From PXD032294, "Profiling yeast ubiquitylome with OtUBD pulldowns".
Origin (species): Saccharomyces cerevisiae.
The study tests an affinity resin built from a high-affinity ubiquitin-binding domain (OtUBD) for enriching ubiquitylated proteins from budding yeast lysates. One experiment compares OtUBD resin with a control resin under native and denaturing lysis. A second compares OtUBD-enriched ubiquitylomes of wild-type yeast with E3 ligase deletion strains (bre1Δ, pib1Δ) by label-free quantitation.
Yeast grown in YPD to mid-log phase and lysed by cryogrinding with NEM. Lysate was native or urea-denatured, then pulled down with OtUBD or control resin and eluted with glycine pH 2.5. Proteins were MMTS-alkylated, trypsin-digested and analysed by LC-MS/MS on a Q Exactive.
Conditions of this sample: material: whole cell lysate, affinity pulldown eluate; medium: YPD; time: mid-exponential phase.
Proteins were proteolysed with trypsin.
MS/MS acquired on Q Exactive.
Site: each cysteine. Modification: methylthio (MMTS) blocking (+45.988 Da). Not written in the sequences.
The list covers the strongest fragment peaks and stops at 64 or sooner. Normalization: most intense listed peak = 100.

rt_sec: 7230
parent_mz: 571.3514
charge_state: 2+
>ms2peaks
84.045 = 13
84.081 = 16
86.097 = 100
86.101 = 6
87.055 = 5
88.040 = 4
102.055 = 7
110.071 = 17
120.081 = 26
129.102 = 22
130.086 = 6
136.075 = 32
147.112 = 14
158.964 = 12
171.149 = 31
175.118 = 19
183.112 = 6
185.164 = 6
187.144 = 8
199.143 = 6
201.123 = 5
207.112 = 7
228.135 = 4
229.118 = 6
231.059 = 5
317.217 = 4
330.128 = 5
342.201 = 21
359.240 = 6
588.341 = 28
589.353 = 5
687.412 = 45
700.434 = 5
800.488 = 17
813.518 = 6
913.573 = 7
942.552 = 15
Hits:
* LDLLVQTAIR | 99%
Modifications: none
Monoisotopic mass: 1140.6867 Da
Cleavages seen: 6 of 9
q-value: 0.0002
From protein: Uncharacterized protein TRE1 (TRE1, Q08919)
Position in protein: 390-399
Order not fixed by the main ion series: L1-D2, Q6-T7, A8-I9
Fragment matches: Imm-Q-NH3 at 84.05; Imm-L/I at 86.10; Imm-D at 88.04; y1 at 175.12; a2 at 201.12; internal VQ at 228.14; b2 at 229.12; b3 at 342.20; y3 at 359.24; y5 at 588.34; y6 at 687.41; y7 at 800.49; y8 at 913.57